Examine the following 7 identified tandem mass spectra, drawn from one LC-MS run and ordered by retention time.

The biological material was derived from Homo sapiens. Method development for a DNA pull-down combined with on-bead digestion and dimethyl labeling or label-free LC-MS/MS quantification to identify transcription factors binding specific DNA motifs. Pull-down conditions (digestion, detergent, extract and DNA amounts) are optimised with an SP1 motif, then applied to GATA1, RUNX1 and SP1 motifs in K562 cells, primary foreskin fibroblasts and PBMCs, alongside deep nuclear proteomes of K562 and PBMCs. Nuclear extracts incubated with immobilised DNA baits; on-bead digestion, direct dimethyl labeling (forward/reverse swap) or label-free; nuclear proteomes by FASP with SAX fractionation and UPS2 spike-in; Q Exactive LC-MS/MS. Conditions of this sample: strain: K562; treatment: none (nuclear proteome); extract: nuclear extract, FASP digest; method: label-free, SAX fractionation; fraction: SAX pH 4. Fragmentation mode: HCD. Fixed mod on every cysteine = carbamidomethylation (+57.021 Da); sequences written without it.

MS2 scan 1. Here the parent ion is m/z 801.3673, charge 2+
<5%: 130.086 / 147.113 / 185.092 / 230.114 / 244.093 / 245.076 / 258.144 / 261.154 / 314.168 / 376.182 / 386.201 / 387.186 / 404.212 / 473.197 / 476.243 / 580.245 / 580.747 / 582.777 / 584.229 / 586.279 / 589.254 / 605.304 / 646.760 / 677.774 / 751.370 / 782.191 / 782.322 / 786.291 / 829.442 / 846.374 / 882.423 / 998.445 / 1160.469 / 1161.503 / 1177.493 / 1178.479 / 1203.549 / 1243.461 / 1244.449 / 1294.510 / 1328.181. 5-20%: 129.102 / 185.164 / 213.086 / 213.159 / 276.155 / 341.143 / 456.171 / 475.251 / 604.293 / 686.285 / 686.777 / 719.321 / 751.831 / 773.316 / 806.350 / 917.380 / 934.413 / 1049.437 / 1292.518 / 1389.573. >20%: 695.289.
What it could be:
1. VLPDQDQSDEAQEK, near certain
Ions assigned:
y(1)-H2O: 129.10
y(1)-NH3: 130.09
y(1): 147.11
internal PD-CO: 185.09
a(2): 185.16
internal PD: 213.09
b(2): 213.16
internal DQ: 244.09
internal DE: 245.08
y(2)-H2O: 258.14
y(2): 276.16
internal PDQ: 341.14
y(3)-H2O: 386.20
y(3)-NH3: 387.19
y(3): 404.21
internal PDQD: 456.17
y(4): 475.25
y(10)-H2O²⁺: 580.25
y(10)-H2O²⁺ iso1: 580.75
internal PDQDQ: 584.23
y(5)-H2O: 586.28
y(10)²⁺: 589.25
y(5): 604.29
y(11)²⁺: 646.76
y(12)-H2O²⁺: 686.29
y(12)-NH3²⁺: 686.78
y(12)²⁺: 695.29
y(6): 719.32
y(13)²⁺: 751.83
y(7): 806.35
y(8)-NH3: 917.38
y(8): 934.41
b(9): 998.45
y(9): 1049.44
y(10)-NH3: 1160.47
y(10): 1177.49
y(11): 1292.52
y(12): 1389.57

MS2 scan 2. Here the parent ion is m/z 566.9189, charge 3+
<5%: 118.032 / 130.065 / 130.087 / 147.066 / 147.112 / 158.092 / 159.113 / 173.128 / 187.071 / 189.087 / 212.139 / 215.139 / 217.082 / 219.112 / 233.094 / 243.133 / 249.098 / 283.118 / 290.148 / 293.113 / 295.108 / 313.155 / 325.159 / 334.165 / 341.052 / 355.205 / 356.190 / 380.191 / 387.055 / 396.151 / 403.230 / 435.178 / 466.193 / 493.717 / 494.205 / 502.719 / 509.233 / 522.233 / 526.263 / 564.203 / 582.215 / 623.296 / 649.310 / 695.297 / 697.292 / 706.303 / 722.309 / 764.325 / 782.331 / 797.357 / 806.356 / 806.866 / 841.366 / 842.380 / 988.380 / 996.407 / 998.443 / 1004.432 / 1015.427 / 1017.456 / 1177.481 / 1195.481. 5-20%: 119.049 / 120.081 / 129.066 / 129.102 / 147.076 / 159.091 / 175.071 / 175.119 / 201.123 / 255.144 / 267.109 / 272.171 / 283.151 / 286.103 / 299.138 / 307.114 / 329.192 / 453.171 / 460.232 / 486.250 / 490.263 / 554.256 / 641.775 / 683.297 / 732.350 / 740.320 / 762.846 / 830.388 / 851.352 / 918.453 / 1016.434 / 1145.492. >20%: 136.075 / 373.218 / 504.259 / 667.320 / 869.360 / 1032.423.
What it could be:
1. SSLEHEGEYYMTPR, near certain
Ions assigned:
imm Y: 136.08
a(2): 147.08
y(1)-NH3: 158.09
internal SL-CO: 173.13
b(2): 175.07
y(1): 175.12
internal EG: 187.07
internal SL: 201.12
internal LE-CO: 215.14
internal MT: 233.09
internal LE: 243.13
internal EH-H2O: 249.10
y(2)-NH3: 255.14
internal EH: 267.11
y(2): 272.17
internal EY: 293.11
internal YM: 295.11
y(5)-H2O²⁺: 325.16
y(5)²⁺: 334.17
y(3)-H2O: 355.21
y(3)-NH3: 356.19
y(3): 373.22
internal LEH: 380.19
internal EHE: 396.15
b(8)²⁺: 435.18
internal EHEG: 453.17
y(4)-H2O: 486.25
y(4): 504.26
internal LEHE: 509.23
a(5): 526.26
b(5): 554.26
y(10)²⁺: 641.78
y(5)-H2O: 649.31
y(5): 667.32
b(6): 683.30
y(11)-H2O²⁺: 697.29
y(11)²⁺: 706.30
b(7)-H2O: 722.31
b(7): 740.32
y(12)²⁺: 762.85
y(13)-H2O²⁺: 797.36
y(13)²⁺: 806.36
y(6): 830.39
a(8): 841.37
b(8)-H2O: 851.35
b(8): 869.36
y(8)-H2O: 998.44
a(9): 1004.43
y(8): 1016.43
b(9): 1032.42
y(9): 1145.49
b(10)-H2O: 1177.48
b(10): 1195.48

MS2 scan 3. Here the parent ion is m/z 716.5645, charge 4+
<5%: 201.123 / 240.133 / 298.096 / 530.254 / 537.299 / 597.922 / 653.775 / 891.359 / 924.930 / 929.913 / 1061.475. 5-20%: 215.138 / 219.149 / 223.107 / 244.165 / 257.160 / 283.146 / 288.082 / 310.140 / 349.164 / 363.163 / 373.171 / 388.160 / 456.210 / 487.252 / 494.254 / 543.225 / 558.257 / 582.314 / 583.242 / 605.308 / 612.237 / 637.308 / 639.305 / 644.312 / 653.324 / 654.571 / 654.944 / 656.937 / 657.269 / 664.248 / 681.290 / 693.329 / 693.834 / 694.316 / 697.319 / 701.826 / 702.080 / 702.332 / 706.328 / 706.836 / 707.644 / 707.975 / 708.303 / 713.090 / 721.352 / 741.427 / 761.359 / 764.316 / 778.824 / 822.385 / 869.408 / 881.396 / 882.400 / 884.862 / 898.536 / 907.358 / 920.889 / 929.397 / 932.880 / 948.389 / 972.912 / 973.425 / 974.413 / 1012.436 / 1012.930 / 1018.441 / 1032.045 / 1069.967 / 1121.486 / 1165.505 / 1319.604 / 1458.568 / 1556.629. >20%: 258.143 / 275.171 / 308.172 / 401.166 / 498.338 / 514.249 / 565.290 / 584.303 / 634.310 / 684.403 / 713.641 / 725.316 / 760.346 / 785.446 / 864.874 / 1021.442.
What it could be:
1. GHIWACPPSEGDDYIFHCHPPDQK, near certain
Ions assigned:
y(2)-H2O: 257.16
y(2)-NH3: 258.14
y(2): 275.17
b(5)²⁺: 283.15
internal GDD: 288.08
internal HC: 298.10
b(3): 308.17
internal PPD: 310.14
b(6)²⁺: 363.16
y(3)-NH3: 373.17
y(4): 487.25
b(4): 494.25
b(5): 565.29
y(5): 584.30
y(17)³⁺: 681.29
a(6): 697.32
y(18)³⁺: 713.64
y(6): 721.35
b(6): 725.32
b(7): 822.39
y(14)²⁺: 864.87
y(7): 881.40
y(7) iso1: 882.40
y(15)-NH3²⁺: 920.89
y(15)²⁺: 929.40
y(16)²⁺: 972.91
y(17)-H2O²⁺: 1012.44
y(17)-NH3²⁺: 1012.93
y(8): 1018.44
y(17)²⁺: 1021.44
y(18)²⁺: 1069.97
y(9): 1165.51

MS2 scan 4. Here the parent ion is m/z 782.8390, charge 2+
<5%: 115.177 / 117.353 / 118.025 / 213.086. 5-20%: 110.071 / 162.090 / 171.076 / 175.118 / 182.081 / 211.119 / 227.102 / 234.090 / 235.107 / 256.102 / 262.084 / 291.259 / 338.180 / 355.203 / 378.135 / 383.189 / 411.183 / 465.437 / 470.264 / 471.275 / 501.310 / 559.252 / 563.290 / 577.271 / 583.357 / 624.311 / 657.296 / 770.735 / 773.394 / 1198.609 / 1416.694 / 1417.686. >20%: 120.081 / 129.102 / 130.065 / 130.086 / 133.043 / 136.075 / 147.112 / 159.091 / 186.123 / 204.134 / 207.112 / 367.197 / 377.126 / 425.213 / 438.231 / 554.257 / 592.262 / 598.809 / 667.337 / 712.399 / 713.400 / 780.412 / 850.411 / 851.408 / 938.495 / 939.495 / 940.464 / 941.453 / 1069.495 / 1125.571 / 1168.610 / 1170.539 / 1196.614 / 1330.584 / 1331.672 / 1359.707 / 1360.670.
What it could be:
1. FSCTECLIESYR, near certain
Ions assigned:
imm F: 120.08
imm C(cam): 133.04
imm Y: 136.08
y(1): 175.12
a(2): 207.11
b(2): 235.11
y(2): 338.18
b(3)-H2O: 377.13
y(3): 425.21
y(4): 554.26
y(9)-NH3²⁺: 577.27
y(5): 667.34
y(6): 780.41
y(7): 940.46
y(8): 1069.50
y(9): 1170.54
y(10): 1330.58

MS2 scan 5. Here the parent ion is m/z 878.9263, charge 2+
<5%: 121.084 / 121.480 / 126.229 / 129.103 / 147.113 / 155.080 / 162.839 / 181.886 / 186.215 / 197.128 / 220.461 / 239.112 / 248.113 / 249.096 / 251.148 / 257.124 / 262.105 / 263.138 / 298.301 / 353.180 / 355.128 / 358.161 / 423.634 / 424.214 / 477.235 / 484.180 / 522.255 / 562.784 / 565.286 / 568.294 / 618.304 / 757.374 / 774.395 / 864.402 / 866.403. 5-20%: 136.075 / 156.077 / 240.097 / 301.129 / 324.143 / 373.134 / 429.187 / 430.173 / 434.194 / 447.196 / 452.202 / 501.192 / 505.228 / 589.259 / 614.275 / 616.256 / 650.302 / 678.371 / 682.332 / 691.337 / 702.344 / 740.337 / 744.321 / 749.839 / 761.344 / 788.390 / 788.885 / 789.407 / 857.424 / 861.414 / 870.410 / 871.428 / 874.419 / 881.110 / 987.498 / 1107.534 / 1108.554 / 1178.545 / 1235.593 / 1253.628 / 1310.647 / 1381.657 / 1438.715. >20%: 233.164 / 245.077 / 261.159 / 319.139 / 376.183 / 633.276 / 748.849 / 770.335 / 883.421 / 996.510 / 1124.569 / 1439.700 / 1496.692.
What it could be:
1. FIDEQQILHWQHY, near certain
Ions assigned:
imm Y: 136.08
a(2): 233.16
internal DE: 245.08
internal LH: 251.15
internal QQ: 257.12
b(2): 261.16
y(2)-H2O: 301.13
y(2): 319.14
internal HW: 324.14
internal IDE: 358.16
internal DEQ: 373.13
b(3): 376.18
y(3)-H2O: 429.19
y(3)-NH3: 430.17
y(3): 447.20
internal HWQ: 452.20
a(4): 477.24
internal DEQQ: 501.19
b(4): 505.23
b(9)²⁺: 562.78
internal LHWQ: 565.29
internal HWQH: 589.26
b(5)-NH3: 616.26
y(9)-NH3²⁺: 618.30
b(5): 633.28
y(10)-H2O²⁺: 682.33
y(10)²⁺: 691.34
y(11)-NH3²⁺: 740.34
b(6)-NH3: 744.32
y(11)²⁺: 748.85
b(6): 761.34
y(5): 770.34
b(12)²⁺: 788.39
y(6)-NH3: 866.40
precursor-NH3²⁺: 870.41
b(7): 874.42
y(6): 883.42
b(8): 987.50
y(7): 996.51
b(9)-NH3: 1107.53
b(9): 1124.57
y(9)-NH3: 1235.59
b(10): 1310.65
y(10): 1381.66
b(11): 1438.72
y(11): 1496.69

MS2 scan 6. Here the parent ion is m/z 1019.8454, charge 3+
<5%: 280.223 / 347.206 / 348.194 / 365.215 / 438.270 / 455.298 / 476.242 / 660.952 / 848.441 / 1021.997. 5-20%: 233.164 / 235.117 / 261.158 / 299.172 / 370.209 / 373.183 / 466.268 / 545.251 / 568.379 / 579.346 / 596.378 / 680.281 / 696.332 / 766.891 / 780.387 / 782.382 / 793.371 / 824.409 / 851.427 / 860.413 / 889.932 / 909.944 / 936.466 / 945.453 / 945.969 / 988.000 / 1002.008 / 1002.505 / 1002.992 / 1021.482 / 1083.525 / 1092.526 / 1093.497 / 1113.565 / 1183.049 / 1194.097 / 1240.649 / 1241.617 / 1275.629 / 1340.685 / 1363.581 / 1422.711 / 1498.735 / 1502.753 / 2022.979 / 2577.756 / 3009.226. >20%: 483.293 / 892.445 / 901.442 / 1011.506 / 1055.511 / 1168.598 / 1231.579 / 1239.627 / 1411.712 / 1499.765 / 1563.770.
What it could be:
1. AIGQLLPHQMADFHSATALYPVGYEATR, near certain
Ions assigned:
internal PH: 235.12
internal IGQ: 299.17
y(3): 347.21
b(4): 370.21
a(5): 455.30
b(5)-NH3: 466.27
y(4): 476.24
b(5): 483.29
a(6): 568.38
b(6)-NH3: 579.35
b(6): 596.38
internal PHQMAD: 680.28
y(6): 696.33
b(14)²⁺: 780.39
y(8): 892.45
b(17)-NH3²⁺: 901.44
b(17)²⁺: 909.94
b(18)-H2O²⁺: 936.47
b(18)²⁺: 945.45
b(19)²⁺: 1002.01
b(19)²⁺ iso1: 1002.51
y(9): 1055.51
b(20)²⁺: 1083.53
y(10): 1168.60
y(21)²⁺: 1183.05
y(22)²⁺: 1231.58
y(11): 1239.63
b(12): 1275.63
y(12): 1340.69
y(13): 1411.71
b(13): 1422.71
y(14): 1498.74

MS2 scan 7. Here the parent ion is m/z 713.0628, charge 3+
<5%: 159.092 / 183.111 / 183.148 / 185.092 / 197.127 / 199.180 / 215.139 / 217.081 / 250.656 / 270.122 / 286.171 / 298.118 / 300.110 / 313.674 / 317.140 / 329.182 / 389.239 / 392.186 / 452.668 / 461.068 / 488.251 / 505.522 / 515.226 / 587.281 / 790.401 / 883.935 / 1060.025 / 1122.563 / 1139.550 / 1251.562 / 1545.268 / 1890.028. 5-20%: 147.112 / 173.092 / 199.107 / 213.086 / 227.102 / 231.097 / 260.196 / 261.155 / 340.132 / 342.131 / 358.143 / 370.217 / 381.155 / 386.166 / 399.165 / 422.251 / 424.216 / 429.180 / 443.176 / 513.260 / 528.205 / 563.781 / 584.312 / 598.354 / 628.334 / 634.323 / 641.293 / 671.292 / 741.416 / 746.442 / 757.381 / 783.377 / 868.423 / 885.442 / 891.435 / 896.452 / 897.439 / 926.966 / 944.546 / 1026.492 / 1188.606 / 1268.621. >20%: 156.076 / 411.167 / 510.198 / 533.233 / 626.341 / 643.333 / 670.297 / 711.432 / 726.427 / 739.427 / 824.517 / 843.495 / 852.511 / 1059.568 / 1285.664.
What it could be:
1. CRPVILLPEDTPPFLELK, near certain
Ions assigned:
y(1): 147.11
internal PV: 197.13
internal TP: 199.11
internal DT: 217.08
internal PE: 227.10
y(2): 260.20
b(2)-NH3: 300.11
b(5)²⁺: 313.67
b(2): 317.14
internal PED: 342.13
b(6)²⁺: 370.22
y(3): 389.24
y(7)²⁺: 422.25
internal PEDT: 443.18
b(4): 513.26
b(5): 626.34
y(11)-H2O²⁺: 634.32
y(11)²⁺: 643.33
a(6): 711.43
b(6): 739.43
y(6): 746.44
a(7): 824.52
y(7): 843.50
b(7): 852.51
y(8): 944.55
y(9): 1059.57
y(10): 1188.61
y(11): 1285.66